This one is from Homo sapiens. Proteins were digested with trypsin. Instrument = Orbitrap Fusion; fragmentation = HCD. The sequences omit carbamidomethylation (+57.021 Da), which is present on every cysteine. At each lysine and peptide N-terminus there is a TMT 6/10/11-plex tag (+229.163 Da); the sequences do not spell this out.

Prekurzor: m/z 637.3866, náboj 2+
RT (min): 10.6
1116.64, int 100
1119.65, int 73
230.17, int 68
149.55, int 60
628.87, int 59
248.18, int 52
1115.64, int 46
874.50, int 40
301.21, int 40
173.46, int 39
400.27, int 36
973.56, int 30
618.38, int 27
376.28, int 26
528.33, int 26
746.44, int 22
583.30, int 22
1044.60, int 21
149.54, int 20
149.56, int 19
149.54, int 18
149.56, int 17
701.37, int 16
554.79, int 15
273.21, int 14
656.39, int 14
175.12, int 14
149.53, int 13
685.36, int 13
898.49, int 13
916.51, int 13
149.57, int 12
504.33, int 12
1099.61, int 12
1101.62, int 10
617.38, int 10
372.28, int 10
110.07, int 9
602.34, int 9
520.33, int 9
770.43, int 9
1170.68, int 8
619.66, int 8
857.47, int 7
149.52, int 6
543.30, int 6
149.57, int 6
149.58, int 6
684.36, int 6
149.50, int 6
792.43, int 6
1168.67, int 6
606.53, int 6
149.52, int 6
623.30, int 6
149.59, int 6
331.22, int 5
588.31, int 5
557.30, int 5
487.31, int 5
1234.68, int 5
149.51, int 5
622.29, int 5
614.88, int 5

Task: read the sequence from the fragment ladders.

Precursor neutral mass is 1272.759 Da (m/z 637.3866, charge state 2+).

From the C-terminus, the y series, with water plus one proton (19.018) as its origin:
y1 376.28: +357.26 = K(+229.16)
y2 504.33: +128.05 = Q
y3 618.38: +114.05 = N
y4 746.44: +128.06 = Q
y5 874.50: +128.06 = Q
y6 973.56: +99.06 = V
Gap between the last y ion and the whole peptide (MH+): 300.21 = A with the terminal +229.16

Start at 1.007 (a proton) and follow the b series from the N-terminus:
b1 301.21: +300.20 = A with the terminal +229.16
b2 400.27: +99.06 = V
b3 528.33: +128.06 = Q
b4 656.39: +128.06 = Q
b5 770.43: +114.04 = N
b6 898.49: +128.06 = Q
Whole peptide (MH+, less water) minus the last b ion: 357.27 = K(+229.16)

It matches AVQQNQK, which is 1272.756 Da by calculation.

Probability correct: 99%
Assigned peaks: 376.28 is y1 | 504.33 is y2 | 618.38 is y3 | 746.44 is y4 | 874.50 is y5 | 973.56 is y6 | 301.21 is b1 | 400.27 is b2 | 528.33 is b3 | 656.39 is b4 | 770.43 is b5 | 898.49 is b6 | 487.31 is y2-NH3 | 857.47 is y5-NH3 | 273.21 is a1 | 372.28 is a2 | 628.87 is precursor-NH3^2 | 230.17 is intact tag